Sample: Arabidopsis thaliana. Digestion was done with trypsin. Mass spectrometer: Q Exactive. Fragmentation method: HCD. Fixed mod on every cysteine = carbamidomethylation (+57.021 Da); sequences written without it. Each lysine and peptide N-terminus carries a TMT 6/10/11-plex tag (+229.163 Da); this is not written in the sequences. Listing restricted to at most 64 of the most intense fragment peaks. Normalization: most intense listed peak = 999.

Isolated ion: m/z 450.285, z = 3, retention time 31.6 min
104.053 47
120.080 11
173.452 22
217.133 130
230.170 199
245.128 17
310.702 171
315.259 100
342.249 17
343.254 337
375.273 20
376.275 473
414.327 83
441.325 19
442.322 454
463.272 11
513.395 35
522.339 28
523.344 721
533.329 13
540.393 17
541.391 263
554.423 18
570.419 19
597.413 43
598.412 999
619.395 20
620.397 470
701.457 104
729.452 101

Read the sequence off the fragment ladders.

The precursor, m/z 450.285 with charge state 3+, has neutral mass 1347.833 Da.

The y series is read from the C-terminus and starts from water plus a proton (19.018):
y1 376.275: +357.257 = K(+229.16)
y2 523.344: +147.069 = F
y3 620.397: +97.053 = P
Going from the last y ion to the whole peptide (MH+): 728.44 = residues left unassigned

b series, read from the N-terminus, starting from a proton (1.007):
b1 343.254: +342.247 = L/I with the terminal +229.16
b2 442.322: +99.068 = V
b3 541.391: +99.069 = V
b4 598.412: +57.021 = G
b5 729.452: +131.040 = M
Between the last b ion and the whole peptide (MH+ - H2O): 601.38 = residues left unassigned

The matched peptide is LVVGMPFK, calculated mass 1347.835 Da. The masses do not tell L from I, so that choice is not read from the ladders.

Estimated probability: 0.99
Assignments:
mz,ion
376.28,y1
523.34,y2
620.40,y3
310.70,y3 2+
343.25,b1
442.32,b2
541.39,b3
598.41,b4
729.45,b5
315.26,a1
414.33,a2
513.40,a3
570.42,a4
701.46,a5
217.13,internal PF-CO
245.13,internal PF
104.05,imm M
120.08,imm F
230.17,cleaved tag